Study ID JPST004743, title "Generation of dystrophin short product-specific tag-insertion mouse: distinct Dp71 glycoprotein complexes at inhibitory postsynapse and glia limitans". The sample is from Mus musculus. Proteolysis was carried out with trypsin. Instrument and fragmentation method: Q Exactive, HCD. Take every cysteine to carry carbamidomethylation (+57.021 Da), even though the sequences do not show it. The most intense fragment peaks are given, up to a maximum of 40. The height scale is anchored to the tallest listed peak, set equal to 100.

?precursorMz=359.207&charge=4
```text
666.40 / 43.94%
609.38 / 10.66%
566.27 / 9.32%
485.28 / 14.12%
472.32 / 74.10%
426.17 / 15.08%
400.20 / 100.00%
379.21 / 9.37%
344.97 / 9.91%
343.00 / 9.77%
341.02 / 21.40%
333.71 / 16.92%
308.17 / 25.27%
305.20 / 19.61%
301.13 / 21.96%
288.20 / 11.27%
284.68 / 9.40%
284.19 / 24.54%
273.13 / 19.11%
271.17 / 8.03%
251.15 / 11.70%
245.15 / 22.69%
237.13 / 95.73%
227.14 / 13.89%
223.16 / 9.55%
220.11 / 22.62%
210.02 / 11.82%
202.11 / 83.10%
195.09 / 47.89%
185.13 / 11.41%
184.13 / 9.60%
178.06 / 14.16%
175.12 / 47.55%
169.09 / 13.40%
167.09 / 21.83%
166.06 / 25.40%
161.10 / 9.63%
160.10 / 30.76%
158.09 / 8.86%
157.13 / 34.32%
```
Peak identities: 175.12 is y1, 288.20 is y2, 472.32 is y4, 609.38 is y5, 305.20 is y5 2+, 666.40 is y6, 333.71 is y6 2+, 237.13 is b2, 400.20 is b3, 158.09 is y1-NH3, 271.17 is y2-NH3, 566.27 is b5-H2O, 157.13 is internal AL-CO, 167.09 is internal GH-CO, 185.13 is internal AL, 195.09 is internal GH, 223.16 is internal HL-CO, 251.15 is internal HL, 273.13 is internal HY-CO, 301.13 is internal HY, 308.17 is internal LGH, 379.21 is internal ALGH
Call: VHYPSALGHLAIR (prob. 99%)
Mods: none; Chemical formula: C66H104N20O16; Theoretical neutral mass: 1432.7939 Da; Explained intensity: 65%; Taxon: Mus musculus; Observed mass: 1432.799 Da